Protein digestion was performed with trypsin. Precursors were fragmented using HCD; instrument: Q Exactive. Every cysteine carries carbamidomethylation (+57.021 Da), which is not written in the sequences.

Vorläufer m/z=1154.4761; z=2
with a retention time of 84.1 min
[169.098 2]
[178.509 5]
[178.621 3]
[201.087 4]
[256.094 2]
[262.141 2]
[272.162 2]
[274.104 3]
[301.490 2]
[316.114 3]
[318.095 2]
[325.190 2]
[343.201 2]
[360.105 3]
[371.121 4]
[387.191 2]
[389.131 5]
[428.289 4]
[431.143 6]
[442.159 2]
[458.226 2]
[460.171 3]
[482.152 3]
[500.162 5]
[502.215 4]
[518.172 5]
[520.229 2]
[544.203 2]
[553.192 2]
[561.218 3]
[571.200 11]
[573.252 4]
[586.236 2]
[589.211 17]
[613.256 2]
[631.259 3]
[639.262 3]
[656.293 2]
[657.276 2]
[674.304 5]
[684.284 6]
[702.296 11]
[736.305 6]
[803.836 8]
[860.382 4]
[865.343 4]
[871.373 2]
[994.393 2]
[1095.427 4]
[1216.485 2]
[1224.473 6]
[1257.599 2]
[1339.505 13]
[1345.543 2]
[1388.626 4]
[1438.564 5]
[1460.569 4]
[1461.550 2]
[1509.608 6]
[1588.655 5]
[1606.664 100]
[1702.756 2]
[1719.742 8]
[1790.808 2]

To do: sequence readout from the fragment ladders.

For precursor m/z 1154.4761 and charge 2+: neutral mass 2306.938 Da.

y-ion series, C-terminus onward, starting at 19.018 (water plus a proton):
y2 262.141: +243.123 = perhaps D + K, or R + S (order unknown)
y4 520.229: +258.088 = tentatively E + E
y6 736.305: +216.076 = perhaps D + T, or E + S (order unknown)
y7 865.343: +129.038 = E
y8 994.393: +129.050 = E
y9 1095.427: +101.034 = T
y10 1224.473: +129.046 = E
y11 1339.505: +115.032 = D
y12 1438.564: +99.059 = V
y13 1509.608: +71.044 = A
y14 1606.664: +97.056 = P
y15 1719.742: +113.078 = L/I
From the final y ion to the whole peptide (MH+): 588.20 = a gap that this step does not resolve

b ladder (N-terminus first), start = proton (1.007):
b2 201.087: +200.080 = perhaps A + E (order unknown)
b3 316.114: +115.027 = D
b4 431.143: +115.029 = D
b5 518.172: +87.029 = S
b6 589.211: +71.039 = A
b7 702.296: +113.085 = L/I

What the steps support is [200.080]DDSALPAVDETEE[216.076][258.088][243.123]; they leave the rest open. L is written for L/I.

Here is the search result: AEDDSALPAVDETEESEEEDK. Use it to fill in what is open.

200.080 = AE (calculated 200.080)
216.076 = SE (calculated 216.075)
258.088 = EE (calculated 258.085)
243.123 = DK (calculated 243.122)
Calculated mass 2306.940 Da; observed 2306.938 Da.

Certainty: very high
Annotation: 262.141 is y_2 +DK | 520.229 is y_4 +EE | 736.305 is y_6 +SE | 865.343 is y_7 +E | 994.393 is y_8 +E | 1095.427 is y_9 +T | 1224.473 is y_10 +E | 1339.505 is y_11 +D | 1438.564 is y_12 +V | 1509.608 is y_13 +A | 1606.664 is y_14 +P | 803.836 is y_14^2 | 1719.742 is y_15 +L | 860.382 is y_15^2 | 1790.808 is y_16 +A | 201.087 is b_2 +AE | 316.114 is b_3 +D | 431.143 is b_4 +D | 518.172 is b_5 +S | 589.211 is b_6 +A | 702.296 is b_7 +L | 502.215 is y_4-H2O | 631.259 is y_5-H2O | 1588.655 is y_14-H2O | 500.162 is b_5-H2O | 571.200 is b_6-H2O | 684.284 is b_7-H2O | 561.218 is a_6 | 674.304 is a_7 | 169.098 is internal PA | 256.094 is internal DSA-H2O | 272.162 is internal SAL | 274.104 is internal DSA | 318.095 is internal DDS | 360.105 is internal EDD | 387.191 is internal DSAL | 389.131 is internal DDSA